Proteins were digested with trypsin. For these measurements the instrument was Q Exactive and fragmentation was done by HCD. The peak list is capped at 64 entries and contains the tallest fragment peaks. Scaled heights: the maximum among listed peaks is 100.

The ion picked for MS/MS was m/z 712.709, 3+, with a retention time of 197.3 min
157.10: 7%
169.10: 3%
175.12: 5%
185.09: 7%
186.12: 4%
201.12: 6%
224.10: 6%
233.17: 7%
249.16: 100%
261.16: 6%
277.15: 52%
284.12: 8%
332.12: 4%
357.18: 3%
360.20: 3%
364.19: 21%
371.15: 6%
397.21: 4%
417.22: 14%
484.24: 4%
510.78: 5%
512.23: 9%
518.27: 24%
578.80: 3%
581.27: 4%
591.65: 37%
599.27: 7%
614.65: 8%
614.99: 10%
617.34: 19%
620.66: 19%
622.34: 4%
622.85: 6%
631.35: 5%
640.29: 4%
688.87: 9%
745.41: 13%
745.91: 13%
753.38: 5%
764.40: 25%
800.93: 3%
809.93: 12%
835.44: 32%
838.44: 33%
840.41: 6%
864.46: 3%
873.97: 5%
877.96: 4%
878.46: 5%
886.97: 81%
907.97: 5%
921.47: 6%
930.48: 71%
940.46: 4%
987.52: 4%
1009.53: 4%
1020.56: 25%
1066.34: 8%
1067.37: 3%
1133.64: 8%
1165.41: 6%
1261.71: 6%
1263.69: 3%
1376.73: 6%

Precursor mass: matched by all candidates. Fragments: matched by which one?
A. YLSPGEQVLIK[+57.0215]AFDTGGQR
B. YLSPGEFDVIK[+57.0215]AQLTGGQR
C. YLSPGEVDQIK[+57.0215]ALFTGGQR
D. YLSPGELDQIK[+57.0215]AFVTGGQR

Best fit: D
The matched b and y ions number 12 for A, 13 for B, 11 for C and 21 for D.

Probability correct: 0.90
Ions assigned:
- int(SP-CO), 157.10
- y1+, 175.12
- int(SP), 185.09
- int(LS), 201.12
- a2+, 249.16
- b2+, 277.15
- int(PGE), 284.12
- int(LDQ), 357.18
- y3+, 360.20
- b3+, 364.19
- int(SPGE), 371.15
- int(PGEL), 397.21
- y4+, 417.22
- y9++, 510.78
- int(PGELD), 512.23
- b5+, 518.27
- y16+++, 591.65
- y6+, 617.34
- y17+++, 620.66
- y11-H2O++, 622.34
- y11-NH3++, 622.85
- y11++, 631.35
- int(PGELDQ), 640.29
- y12++, 688.87
- y13++, 745.41
- y13++ 13C, 745.91
- y7+, 764.40
- b14-H2O++, 800.93
- b14++, 809.93
- y8+, 835.44
- y15++, 838.44
- y16-H2O++, 877.96
- y16-NH3++, 878.46
- y16++, 886.97
- y17-H2O++, 921.47
- y17++, 930.48
- y9+, 1020.56
- y10+, 1133.64
- y11+, 1261.71
- y12+, 1376.73